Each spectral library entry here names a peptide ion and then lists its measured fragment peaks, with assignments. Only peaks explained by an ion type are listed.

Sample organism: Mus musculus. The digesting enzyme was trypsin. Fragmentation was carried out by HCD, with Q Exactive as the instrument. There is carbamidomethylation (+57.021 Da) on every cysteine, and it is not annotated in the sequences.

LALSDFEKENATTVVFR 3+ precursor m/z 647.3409
120.081 100 imm F
157.133 87 a2
175.119 41 y1
185.129 92 b2
322.187 30 y2
421.254 34 y3
520.324 26 y4
621.374 45 y5
778.385 26 y13++
793.456 35 y7
821.905 52 y14++
878.437 78 y15++
907.490 69 y8
913.963 29 y16++
1036.526 52 y9
P(correct): 99%

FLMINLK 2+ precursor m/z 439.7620
104.053 2 imm M
120.081 100 imm F
129.103 5 y1-H2O
130.086 3 y1-NH3
147.113 7 y1
200.139 7 internal IN-CO
217.137 9 internal LM-CO
228.134 6 internal IN
233.165 52 a2
245.133 6 internal LM
260.196 7 y2
261.160 9 b2
341.220 2 internal INL
357.212 4 y3-NH3
359.174 20 internal MIN
374.239 14 y3
472.261 5 internal LMIN
487.323 11 y4
618.363 40 y5
731.447 12 y6
P(correct): 99%